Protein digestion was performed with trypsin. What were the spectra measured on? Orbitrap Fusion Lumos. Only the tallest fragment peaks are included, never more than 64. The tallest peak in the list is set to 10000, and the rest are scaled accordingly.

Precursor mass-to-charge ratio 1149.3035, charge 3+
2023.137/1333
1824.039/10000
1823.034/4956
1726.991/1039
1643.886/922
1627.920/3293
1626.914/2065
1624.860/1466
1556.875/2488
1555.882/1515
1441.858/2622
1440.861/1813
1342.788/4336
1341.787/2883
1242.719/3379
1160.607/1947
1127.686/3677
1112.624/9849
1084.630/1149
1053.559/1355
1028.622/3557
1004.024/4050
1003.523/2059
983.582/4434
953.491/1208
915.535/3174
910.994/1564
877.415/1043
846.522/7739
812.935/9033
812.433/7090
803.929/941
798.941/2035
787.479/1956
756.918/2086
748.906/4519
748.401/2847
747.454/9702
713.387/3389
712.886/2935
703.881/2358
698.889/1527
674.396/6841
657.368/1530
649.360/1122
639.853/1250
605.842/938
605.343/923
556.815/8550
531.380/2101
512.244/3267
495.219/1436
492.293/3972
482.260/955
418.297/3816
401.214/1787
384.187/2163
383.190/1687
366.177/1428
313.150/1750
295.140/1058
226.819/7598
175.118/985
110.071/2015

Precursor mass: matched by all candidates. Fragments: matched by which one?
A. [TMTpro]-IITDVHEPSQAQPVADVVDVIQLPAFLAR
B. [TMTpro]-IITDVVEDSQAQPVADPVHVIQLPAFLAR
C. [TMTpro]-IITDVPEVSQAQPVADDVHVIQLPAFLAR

Selected: A, [TMTpro]-IITDVHEPSQAQPVADVVDVIQLPAFLAR.

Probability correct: 0.99
Interpreted peaks: 1824.039 is y17 isotope; 1112.624 is b7; 747.454 is b4; 812.935 is b12²⁺ isotope; 556.815 is b7²⁺; 846.522 is b5; 812.433 is b12²⁺; 674.396 is y6; 1823.034 is y17; 748.906 is b11²⁺ isotope; 983.582 is b6; 1342.788 is y12 isotope; 1004.024 is b16²⁺ isotope; 492.293 is b6²⁺; 418.297 is b1; 1127.686 is y10; 1028.622 is y9; 713.387 is b10²⁺ isotope; 1242.719 is y11; 1627.920 is y15 isotope; 512.244 is internal PSQAQ; 915.535 is y8; 712.886 is b10²⁺; 1341.787 is y12; 748.401 is b11²⁺; 1441.858 is y13 isotope; 1556.875 is y14 isotope; 703.881 is b10-H2O²⁺; 384.187 is internal PSQA; 531.380 is b2; 1626.914 is y15; 1003.523 is b16²⁺; 110.071 is immonium H; 787.479 is y7; 1440.861 is y13; 313.150 is internal PSQ; 383.190 is internal PVAD; 657.368 is y6-NH3; 1555.882 is y14; 366.177 is internal VHE; 639.853 is b9-H2O²⁺; 1084.630 is a7; 295.140 is internal PSQ-H2O; 175.118 is y1; 482.260 is internal PVADV; 605.842 is b8²⁺ isotope; 605.343 is b8²⁺